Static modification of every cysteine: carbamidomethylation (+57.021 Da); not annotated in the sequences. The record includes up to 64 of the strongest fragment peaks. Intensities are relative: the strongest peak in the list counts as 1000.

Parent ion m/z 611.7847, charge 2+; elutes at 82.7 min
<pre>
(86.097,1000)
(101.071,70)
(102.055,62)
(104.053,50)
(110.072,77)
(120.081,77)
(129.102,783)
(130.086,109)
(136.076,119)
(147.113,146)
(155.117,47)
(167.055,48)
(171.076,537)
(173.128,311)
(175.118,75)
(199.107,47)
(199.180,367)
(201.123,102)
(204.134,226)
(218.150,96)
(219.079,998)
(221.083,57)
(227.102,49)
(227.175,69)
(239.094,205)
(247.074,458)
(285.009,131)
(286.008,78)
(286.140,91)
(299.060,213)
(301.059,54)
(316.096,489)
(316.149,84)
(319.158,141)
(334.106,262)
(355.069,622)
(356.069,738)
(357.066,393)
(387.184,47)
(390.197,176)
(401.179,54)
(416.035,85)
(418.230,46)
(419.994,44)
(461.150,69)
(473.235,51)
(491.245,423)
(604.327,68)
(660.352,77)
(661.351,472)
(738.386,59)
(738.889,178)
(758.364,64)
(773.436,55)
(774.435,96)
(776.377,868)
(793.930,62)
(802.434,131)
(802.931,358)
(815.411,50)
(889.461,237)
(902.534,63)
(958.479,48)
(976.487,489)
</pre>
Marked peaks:
m/z 86.10: imm. L/I
m/z 104.05: imm. M
m/z 129.10: y1-H2O
m/z 130.09: y1-NH3
m/z 147.11: y1
m/z 173.13: int SI-CO
m/z 201.12: int SI
m/z 204.13: y2
m/z 219.08: a2
m/z 247.07: b2
m/z 286.14: int IDG
m/z 316.10: b3-H2O
m/z 316.15: int SID
m/z 319.16: y3
m/z 334.11: b3
m/z 387.18: int DGIT
m/z 390.20: y4
m/z 473.24: y5-H2O
m/z 491.25: y5
m/z 604.33: y6
m/z 661.35: y7
m/z 758.36: y8-H2O
m/z 776.38: y8
m/z 889.46: y9
m/z 958.48: y10-H2O
m/z 976.49: y10
Suggested sequence: DMSIDGITADGK [0.99]
Mods: none
Chemical formula: C49H83N13O21S
Calculated monoisotopic mass: 1221.5547 Da
Bond coverage: 10 of 11
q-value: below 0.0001
From protein: Aminopeptidase (BATR1942_04990, A0ABM5LW09)
Position in protein: 387-398
Organism: Bacillus atrophaeus
Neutral mass: 1221.555 Da
Residues whose order the peaks leave open: D1-M2
Probable second peptide in the scan: LIKSDEEIKILEEAAK/3 at m/z 610.35, with y2 218.15, b2 227.18, y4 418.23, y6 660.35, y7 773.44, b7 815.41

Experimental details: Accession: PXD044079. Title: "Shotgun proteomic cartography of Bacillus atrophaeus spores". The sample was obtained from Bacillus atrophaeus ATCC 9372. Spore proteins briefly migrated on SDS-PAGE, excised as a single band, trypsin digested, and analysed by LC-MS/MS on a Q Exactive HF. The sample: strain: ATCC 9372; material: spores; extract: SDS-PAGE single band, trypsin digest. Proteins were subjected to digestion with trypsin. Data acquired on Q Exactive HF.